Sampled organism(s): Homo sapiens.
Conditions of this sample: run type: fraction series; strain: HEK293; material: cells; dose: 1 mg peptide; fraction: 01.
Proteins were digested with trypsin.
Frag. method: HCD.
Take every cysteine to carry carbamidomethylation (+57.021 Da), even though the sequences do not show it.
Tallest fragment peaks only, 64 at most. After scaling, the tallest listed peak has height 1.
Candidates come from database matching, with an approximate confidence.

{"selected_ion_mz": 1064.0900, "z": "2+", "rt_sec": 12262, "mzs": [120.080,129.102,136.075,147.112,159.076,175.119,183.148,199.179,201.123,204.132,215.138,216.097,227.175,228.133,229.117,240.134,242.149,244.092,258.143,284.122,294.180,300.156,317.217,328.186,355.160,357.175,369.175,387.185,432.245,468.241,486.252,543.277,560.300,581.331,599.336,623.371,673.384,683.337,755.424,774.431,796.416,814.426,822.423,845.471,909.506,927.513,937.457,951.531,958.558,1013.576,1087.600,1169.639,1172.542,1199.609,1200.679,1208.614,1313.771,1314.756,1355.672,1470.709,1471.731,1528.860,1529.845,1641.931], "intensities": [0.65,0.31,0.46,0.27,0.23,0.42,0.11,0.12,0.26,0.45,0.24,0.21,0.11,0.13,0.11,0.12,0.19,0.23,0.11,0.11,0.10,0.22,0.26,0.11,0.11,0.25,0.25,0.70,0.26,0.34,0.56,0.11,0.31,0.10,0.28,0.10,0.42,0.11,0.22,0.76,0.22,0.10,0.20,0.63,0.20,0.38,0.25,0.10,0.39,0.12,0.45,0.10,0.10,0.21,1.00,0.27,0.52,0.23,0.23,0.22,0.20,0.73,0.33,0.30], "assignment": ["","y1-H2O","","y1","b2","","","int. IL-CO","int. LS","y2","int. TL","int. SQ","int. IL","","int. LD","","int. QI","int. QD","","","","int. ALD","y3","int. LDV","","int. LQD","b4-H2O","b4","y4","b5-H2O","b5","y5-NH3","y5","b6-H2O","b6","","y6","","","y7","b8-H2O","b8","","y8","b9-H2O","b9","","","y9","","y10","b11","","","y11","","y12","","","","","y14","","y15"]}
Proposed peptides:
  SALDVLSQILELATLQDIGK: 0.99
Modified residues: none
Chemical formula: C94H163N23O32
Calculated monoisotopic mass: 2126.1835 Da
Mass error: -8.5 ppm
Neutral mass: 2126.165 Da